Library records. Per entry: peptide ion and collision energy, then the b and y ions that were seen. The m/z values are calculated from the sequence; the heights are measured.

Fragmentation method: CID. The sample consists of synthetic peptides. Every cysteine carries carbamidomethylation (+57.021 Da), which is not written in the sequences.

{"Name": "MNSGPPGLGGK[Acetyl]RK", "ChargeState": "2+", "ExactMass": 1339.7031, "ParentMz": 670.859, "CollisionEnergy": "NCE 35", "peak_list": {"246.091": [8, "b2"], "303.214": [6, "y2"], "333.123": [4, "b3"], "379.238": [2, "y7++"], "390.144": [5, "b4"], "427.764": [10, "y8++"], "473.319": [3, "y3"], "476.290": [100, "y9++"], "487.197": [4, "b5"], "504.801": [48, "y10++"], "519.755": [2, "b11++"], "530.341": [15, "y4"], "548.317": [99, "y11++"], "584.250": [3, "b6"], "587.362": [57, "y5"], "597.806": [13, "b12++"], "605.339": [37, "y12++"], "641.271": [5, "b7"], "700.446": [11, "y6"], "754.355": [7, "b8"], "757.468": [16, "y7"], "811.377": [3, "b9"], "854.521": [58, "y8"], "868.398": [1, "b10"], "951.573": [43, "y9"], "1008.595": [21, "y10"], "1038.504": [3, "b11"], "1095.627": [18, "y11"], "1194.605": [9, "b12"], "1209.670": [3, "y12"]}}

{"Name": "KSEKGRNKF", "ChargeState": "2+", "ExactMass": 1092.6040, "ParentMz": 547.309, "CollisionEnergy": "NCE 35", "peak_list": {"294.181": [1, "y2"], "345.177": [3, "b3"], "375.224": [2, "y6++"], "400.722": [30, "b7++"], "408.224": [3, "y3"], "464.770": [100, "b8++"], "473.272": [9, "b4"], "483.262": [78, "y8++"], "530.293": [15, "b5"], "564.325": [16, "y4"], "621.347": [24, "y5"], "686.394": [4, "b6"], "749.442": [13, "y6"], "800.437": [8, "b7"], "878.484": [13, "y7"], "928.532": [2, "b8"], "965.516": [19, "y8"]}}

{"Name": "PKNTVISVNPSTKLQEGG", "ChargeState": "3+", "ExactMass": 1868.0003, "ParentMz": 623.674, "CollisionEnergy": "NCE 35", "peak_list": {"226.155": [5, "b2"], "262.103": [7, "y3"], "270.661": [2, "b5++"], "316.174": [1, "y6++"], "327.203": [6, "b6++"], "340.198": [3, "b3"], "366.698": [1, "y7++"], "370.719": [3, "b7++"], "390.162": [4, "y4"], "410.214": [4, "y8++"], "420.253": [11, "b8++"], "441.246": [15, "b4"], "458.740": [70, "y9++"], "477.274": [42, "b9++"], "503.246": [6, "y5"], "515.762": [51, "y10++"], "525.801": [7, "b10++"], "540.314": [19, "b5"], "565.296": [16, "y11++"], "569.317": [9, "b11++"], "608.812": [18, "y12++"], "631.341": [6, "y6"], "653.398": [36, "b6"], "665.354": [16, "y13++"], "683.888": [7, "b13++"], "714.888": [5, "y14++"], "732.389": [31, "y7"], "740.430": [28, "b7"], "804.459": [78, "b15++"], "819.421": [23, "y8"], "822.434": [8, "y16++"], "839.499": [34, "b8"], "868.981": [45, "b16++"], "886.481": [2, "y17++"], "897.491": [2, "b17++"], "916.473": [100, "y9"], "953.541": [40, "b9"], "1030.516": [17, "y10"], "1216.617": [1, "y12"]}}

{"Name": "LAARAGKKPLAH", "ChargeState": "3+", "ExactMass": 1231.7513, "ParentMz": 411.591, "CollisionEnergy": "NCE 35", "peak_list": {"156.077": [21, "y1"], "185.128": [7, "b2"], "219.129": [6, "y4++"], "227.114": [7, "y2"], "283.176": [11, "y5++"], "334.714": [3, "b7++"], "340.198": [2, "y3"], "347.224": [4, "y6++"], "375.735": [7, "y7++"], "398.761": [61, "b8++"], "437.251": [47, "y4"], "483.304": [2, "b5"], "489.304": [4, "y9++"], "503.830": [4, "b10++"], "524.822": [64, "y10++"], "539.348": [100, "b11++"], "540.325": [9, "b6"], "560.341": [41, "y11++"], "565.346": [18, "y5"], "668.420": [36, "b7"], "796.515": [4, "b8"]}}

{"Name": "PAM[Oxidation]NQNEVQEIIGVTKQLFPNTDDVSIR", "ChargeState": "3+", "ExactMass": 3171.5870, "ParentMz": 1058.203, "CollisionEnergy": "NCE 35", "peak_list": {"430.175": [3, "b4"], "460.228": [2, "y8++"], "474.303": [9, "y4"], "508.754": [2, "y9++"], "558.234": [4, "b5"], "582.288": [3, "y10++"], "589.330": [11, "y5"], "638.830": [1, "y11++"], "672.277": [4, "b6"], "702.859": [4, "y12++"], "704.357": [3, "y6"], "766.907": [6, "y13++"], "801.320": [7, "b7"], "805.405": [6, "y7"], "817.431": [13, "y14++"], "866.965": [6, "y15++"], "884.949": [4, "b16++"], "895.476": [24, "y16++"], "900.388": [11, "b8"], "919.448": [8, "y8"], "948.978": [8, "b17++"], "952.018": [9, "y17++"], "1005.520": [9, "b18++"], "1008.560": [15, "y18++"], "1016.501": [100, "y9"], "1028.447": [17, "b9"], "1073.081": [4, "y19++"], "1079.054": [3, "b19++"], "1127.580": [6, "b20++"], "1137.110": [15, "y20++"], "1157.489": [10, "b10"], "1163.569": [44, "y10"], "1184.602": [3, "b21++"], "1186.645": [20, "y21++"], "1235.126": [3, "b22++"], "1251.166": [10, "y22++"], "1270.573": [12, "b11"], "1276.653": [20, "y11"], "1292.639": [8, "b23++"], "1308.187": [16, "y23++"], "1350.153": [15, "b24++"], "1372.217": [3, "y24++"], "1383.657": [15, "b12"], "1399.687": [4, "b25++"], "1404.712": [16, "y12"], "1429.238": [9, "y25++"], "1440.679": [3, "b13"], "1443.203": [7, "b26++"], "1499.745": [2, "b27++"], "1502.756": [6, "y26++"], "1532.807": [4, "y13"], "1538.274": [6, "y27++"], "1539.747": [7, "b14"], "1633.854": [6, "y14"], "1768.890": [1, "b16"], "1789.944": [3, "y16"]}}

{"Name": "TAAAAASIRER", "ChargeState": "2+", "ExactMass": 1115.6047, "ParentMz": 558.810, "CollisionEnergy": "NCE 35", "peak_list": {"173.092": [34, "b2"], "175.119": [46, "y1"], "244.129": [57, "b3"], "304.162": [22, "y2"], "315.166": [27, "b4"], "330.693": [8, "y5++"], "366.212": [14, "y6++"], "386.203": [18, "b5"], "401.730": [25, "y7++"], "407.233": [1, "b9++"], "437.249": [38, "y8++"], "457.241": [9, "b6"], "460.263": [13, "y3"], "471.754": [1, "b10++"], "472.767": [84, "y9++"], "508.286": [43, "y10++"], "544.273": [20, "b7"], "573.347": [11, "y4"], "657.357": [1, "b8"], "660.379": [39, "y5"], "731.416": [45, "y6"], "802.453": [30, "y7"], "813.458": [32, "b9"], "873.490": [15, "y8"], "942.500": [100, "b10"], "944.527": [13, "y9"]}}

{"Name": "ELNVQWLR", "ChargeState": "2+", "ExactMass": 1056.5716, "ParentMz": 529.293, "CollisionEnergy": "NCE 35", "peak_list": {"175.119": [13, "y1"], "243.134": [5, "b2"], "288.203": [26, "y2"], "357.177": [4, "b3"], "408.230": [9, "y6++"], "456.245": [8, "b4"], "464.772": [1, "y7++"], "474.282": [65, "y3"], "584.304": [5, "b5"], "602.341": [100, "y4"], "701.409": [14, "y5"], "770.383": [3, "b6"], "815.452": [22, "y6"], "883.467": [5, "b7"]}}

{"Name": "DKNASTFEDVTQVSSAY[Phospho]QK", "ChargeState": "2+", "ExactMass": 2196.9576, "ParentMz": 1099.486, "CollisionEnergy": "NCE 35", "peak_list": {"429.209": [4, "b4"], "516.241": [6, "b5"], "518.201": [25, "y3"], "589.238": [11, "y4"], "617.289": [5, "b6"], "653.290": [3, "y11++"], "668.804": [1, "b12++"], "676.270": [28, "y5"], "761.855": [3, "b14++"], "763.302": [93, "y6"], "764.357": [23, "b7"], "805.371": [1, "b15++"], "840.889": [3, "b16++"], "862.371": [48, "y7"], "885.385": [3, "y15++"], "893.400": [17, "b8"], "977.925": [3, "y17++"], "990.429": [14, "y8"], "1008.427": [39, "b9"], "1026.433": [9, "b18++"], "1041.973": [100, "y18++"], "1091.477": [36, "y9"], "1107.495": [6, "b10"], "1190.545": [60, "y10"], "1208.543": [24, "b11"], "1305.572": [30, "y11"], "1336.602": [23, "b12"], "1434.615": [6, "y12"], "1435.670": [68, "b13"], "1522.702": [12, "b14"], "1581.683": [24, "y13"], "1609.734": [7, "b15"], "1680.771": [18, "b16"], "1682.731": [12, "y14"], "1769.763": [20, "y15"], "1840.800": [7, "y16"], "1923.801": [8, "b17"], "1954.843": [2, "y17"]}}

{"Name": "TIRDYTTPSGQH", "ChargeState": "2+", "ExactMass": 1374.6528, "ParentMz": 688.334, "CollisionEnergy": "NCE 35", "peak_list": {"284.135": [2, "y2"], "341.157": [7, "y3"], "371.240": [7, "b3"], "428.189": [6, "y4"], "486.267": [15, "b4"], "525.242": [92, "y5"], "546.770": [1, "b10++"], "581.268": [11, "y10++"], "610.799": [2, "b11++"], "626.289": [16, "y6"], "637.810": [2, "y11++"], "649.330": [14, "b5"], "727.337": [7, "y7"], "750.378": [20, "b6"], "851.426": [96, "b7"], "890.400": [13, "y8"], "948.479": [2, "b8"], "1005.427": [7, "y9"], "1035.510": [14, "b9"], "1092.532": [16, "b10"], "1161.528": [3, "y10"], "1220.591": [100, "b11"]}}

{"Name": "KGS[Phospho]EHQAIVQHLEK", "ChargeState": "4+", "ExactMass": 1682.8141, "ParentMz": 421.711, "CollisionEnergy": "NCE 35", "peak_list": {"147.113": [15, "y1"], "176.104": [1, "y4+++"], "186.124": [2, "b2"], "241.586": [2, "b4++"], "263.653": [16, "y4++"], "276.155": [10, "y2"], "289.508": [2, "y7+++"], "310.115": [37, "b5++"], "311.139": [3, "b8+++"], "313.187": [5, "y8+++"], "327.682": [7, "y5++"], "344.162": [11, "b9+++"], "353.122": [2, "b3"], "355.873": [12, "y9+++"], "374.145": [22, "b6++"], "377.216": [29, "y6++"], "386.848": [4, "b10+++"], "389.239": [100, "y3"], "401.560": [56, "y10+++"], "409.663": [32, "b7++"], "432.535": [9, "b11+++"], "433.758": [20, "y7++"], "444.574": [14, "y11+++"], "466.205": [28, "b8++"], "469.277": [75, "y8++"], "470.229": [20, "b12+++"], "482.165": [5, "b4"], "500.240": [8, "y12+++"], "513.243": [1, "b13+++"], "515.740": [24, "b9++"], "519.247": [51, "y13+++"], "526.298": [51, "y4"], "533.306": [32, "y9++"], "579.769": [9, "b10++"], "601.836": [17, "y10++"], "619.224": [12, "b5"], "648.298": [6, "b11++"], "654.357": [12, "y5"], "666.357": [4, "y11++"], "704.840": [1, "b12++"], "753.425": [14, "y6"], "818.319": [2, "b7"], "866.509": [1, "y7"], "931.403": [2, "b8"]}}

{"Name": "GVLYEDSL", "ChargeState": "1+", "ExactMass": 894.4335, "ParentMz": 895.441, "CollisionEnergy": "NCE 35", "peak_list": {"270.181": [4, "b3"], "334.161": [1, "y3"], "433.245": [9, "b4"], "463.203": [6, "y4"], "562.287": [26, "b5"], "626.267": [45, "y5"], "677.314": [45, "b6"], "739.351": [38, "y6"], "764.346": [100, "b7"]}}

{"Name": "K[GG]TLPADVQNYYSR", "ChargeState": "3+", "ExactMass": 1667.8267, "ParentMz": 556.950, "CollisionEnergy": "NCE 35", "peak_list": {"175.119": [2, "y1"], "262.151": [16, "y2"], "277.668": [3, "b4++"], "294.642": [2, "y4++"], "344.193": [5, "b2"], "351.664": [9, "y5++"], "370.701": [11, "b6++"], "415.693": [37, "y6++"], "420.235": [100, "b7++"], "425.214": [67, "y3"], "457.277": [29, "b3"], "465.227": [24, "y7++"], "484.264": [59, "b8++"], "522.741": [4, "y8++"], "541.285": [58, "b9++"], "588.278": [45, "y4"], "606.786": [35, "y10++"], "622.817": [45, "b10++"], "625.367": [11, "b5"], "663.328": [6, "y11++"], "702.321": [83, "y5"], "704.349": [26, "b11++"], "713.852": [5, "y12++"], "740.394": [57, "b6"], "747.865": [8, "b12++"], "830.379": [42, "y6"], "839.462": [24, "b7"], "967.521": [7, "b8"]}}

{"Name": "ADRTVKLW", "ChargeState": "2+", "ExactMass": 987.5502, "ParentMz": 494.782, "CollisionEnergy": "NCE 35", "peak_list": {"187.071": [2, "b2"], "205.097": [22, "y1"], "318.181": [5, "y2"], "323.700": [1, "y5++"], "343.172": [46, "b3"], "392.737": [18, "b7++"], "401.750": [100, "y6++"], "444.220": [3, "b4"], "446.276": [3, "y3"], "459.264": [11, "y7++"], "545.345": [2, "y4"], "646.392": [1, "y5"], "784.468": [17, "b7"], "802.493": [12, "y6"]}}